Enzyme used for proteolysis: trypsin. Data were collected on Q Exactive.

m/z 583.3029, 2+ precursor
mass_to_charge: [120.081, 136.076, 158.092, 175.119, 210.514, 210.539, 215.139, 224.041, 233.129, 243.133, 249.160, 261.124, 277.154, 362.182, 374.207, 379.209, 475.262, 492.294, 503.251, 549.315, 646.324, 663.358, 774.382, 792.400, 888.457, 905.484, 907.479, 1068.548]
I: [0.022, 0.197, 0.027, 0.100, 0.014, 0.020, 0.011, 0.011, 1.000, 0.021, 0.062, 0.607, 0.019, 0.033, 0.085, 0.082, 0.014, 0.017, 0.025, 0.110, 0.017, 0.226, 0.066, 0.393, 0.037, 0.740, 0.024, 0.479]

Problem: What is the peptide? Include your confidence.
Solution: PYLENGIGFR 0.99

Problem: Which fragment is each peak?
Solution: 120.08 [F immonium] | 136.08 [Y immonium] | 158.09 [y1-NH3] | 175.12 [y1] | 215.14 [int. LE-CO] | 233.13 [a2] | 243.13 [int. LE] | 249.16 [int. YL-CO] | 261.12 [b2] | 277.15 [int. YL] | 362.18 [y3-NH3] | 374.21 [b3] | 379.21 [y3] | 475.26 [y4-NH3] | 492.29 [y4] | 503.25 [b4] | 549.32 [y5] | 663.36 [y6] | 792.40 [y7] | 888.46 [y8-NH3] | 905.48 [y8] | 1068.55 [y9]